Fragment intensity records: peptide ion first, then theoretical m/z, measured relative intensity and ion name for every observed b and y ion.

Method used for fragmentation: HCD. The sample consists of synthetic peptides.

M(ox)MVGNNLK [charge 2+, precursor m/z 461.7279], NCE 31
147.113 19 y1
260.197 10 y2
279.083 25 b2
322.690 3 y6 2+
374.240 8 y3
378.152 18 b3
388.210 1 y7 2+
488.283 7 y4
545.304 100 y5
549.216 1 b5
644.373 86 y6
663.259 1 b6
775.413 20 y7

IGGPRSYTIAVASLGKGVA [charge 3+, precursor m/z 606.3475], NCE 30
171.113 30 b2
189.123 5 y2
228.134 2 b3
246.145 2 y3
272.676 3 y6 2+
316.192 2 y7 2+
325.187 3 b4
351.711 4 y8 2+
374.240 19 y4
401.245 3 y9 2+
416.719 21 b8 2+
431.261 100 y5
473.261 35 b9 2+
481.288 1 b5
508.780 83 b10 2+
544.345 37 y6
558.314 24 b11 2+
568.320 2 b6
593.833 11 b12 2+
631.377 86 y7
637.349 6 b13 2+
702.414 87 y8
722.401 1 b15 2+
731.383 8 b7
786.449 2 b16 2+
801.483 29 y9
814.960 50 b17 2+
832.431 67 b8
852.476 2 y18 2+
864.494 14 b18 2+
872.520 17 y10
945.515 44 b9
1016.552 96 b10
1115.621 14 b11
1186.658 5 b12
1273.690 3 b13
1386.774 2 b14
1443.795 3 b15

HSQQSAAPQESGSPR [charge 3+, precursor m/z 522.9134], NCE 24
272.172 3 y2
284.627 3 b5 2+
320.146 6 b6 2+
355.664 6 b7 2+
416.225 8 y4
429.209 100 y8 2+
464.728 8 y9 2+
468.220 3 b9 2+
503.257 14 y5
568.247 3 b5
632.300 20 y6
639.284 15 b6
710.322 68 b7
760.358 6 y7
857.411 23 y8

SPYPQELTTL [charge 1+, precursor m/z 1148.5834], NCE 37
185.092 100 b2
233.150 18 y2
334.197 7 y3
348.155 76 b3
445.208 21 b4
573.267 18 b5
702.309 22 b6
801.435 15 y7

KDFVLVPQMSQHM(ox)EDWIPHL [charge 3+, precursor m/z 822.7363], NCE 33
132.102 2 y1
244.129 19 b2
269.161 32 y2
366.214 100 y3
391.198 10 b3
479.298 3 y4
490.266 11 b4
597.274 1 y9 2+
603.350 13 b5
661.303 1 y10 2+
665.377 2 y5
702.419 24 b6
705.864 1 b12 2+
770.340 1 y12 2+
779.381 1 b13 2+
780.404 1 y6
799.471 1 b7
882.895 14 y14 2+
901.416 5 b15 2+
909.446 1 y7
932.429 2 y15 2+
988.971 1 y16 2+
994.456 2 b16 2+

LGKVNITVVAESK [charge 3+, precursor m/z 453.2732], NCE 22
147.113 9 y1
171.113 8 b2
234.145 14 y2
267.150 18 y5 2+
299.208 30 b3
313.205 9 b6 2+
316.684 10 y6 2+
363.187 5 y3
363.729 37 b7 2+
367.208 9 y7 2+
413.263 9 b8 2+
434.225 53 y4
512.319 19 b5
533.293 100 y5
562.837 9 b11 2+
594.353 3 y11 2+
622.864 35 y12 2+
625.403 37 b6
632.361 81 y6
726.451 23 b7
733.409 26 y7
825.519 17 b8

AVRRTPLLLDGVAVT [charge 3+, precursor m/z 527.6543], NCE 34
120.066 20 y1
171.113 2 b2
219.134 6 y2
327.214 1 b3
389.239 1 y4
397.753 1 b7 2+
454.295 1 b8 2+
483.315 1 b4
510.837 2 b9 2+
568.351 49 b10 2+
596.862 42 b11 2+
646.396 67 b12 2+
681.415 2 b6
681.914 100 b13 2+
731.449 12 b14 2+

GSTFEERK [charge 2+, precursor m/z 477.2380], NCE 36
145.061 11 b2
147.113 14 y1
281.153 1 y4 2+
303.214 22 y2
354.687 19 y5 2+
405.211 14 y6 2+
432.257 54 y3
448.727 5 y7 2+
561.299 100 y4
708.367 89 y5
809.415 26 y6

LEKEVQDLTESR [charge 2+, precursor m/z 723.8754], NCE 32
175.119 8 y1
243.134 17 b2
262.151 39 y2
371.229 10 b3
391.194 7 y3
474.243 1 y8 2+
492.241 17 y4
500.271 46 b4
599.340 16 b5
602.812 97 y10 2+
605.325 45 y5
667.333 18 y11 2+
720.352 44 y6
727.398 4 b6
842.425 4 b7
848.411 86 y7
947.479 100 y8
955.509 2 b8
1056.557 1 b9
1076.522 88 y9
1204.617 26 y10
1333.659 3 y11

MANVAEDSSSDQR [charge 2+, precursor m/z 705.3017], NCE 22
175.119 2 y1
203.085 6 b2
303.178 11 y2
317.128 34 b3
416.196 38 b4
418.204 3 y3
487.233 17 b5
497.707 1 y9 2+
505.237 8 y4
547.241 1 y10 2+
592.269 8 y5
604.263 14 y11 2+
616.276 9 b6
639.781 4 y12 2+
679.301 15 y6
731.303 6 b7
794.328 29 y7
818.335 3 b8
905.367 5 b9
923.370 49 y8
994.407 100 y9
1093.476 14 y10
1107.426 3 b11
1207.519 8 y11
1235.484 1 b12
1278.556 2 y12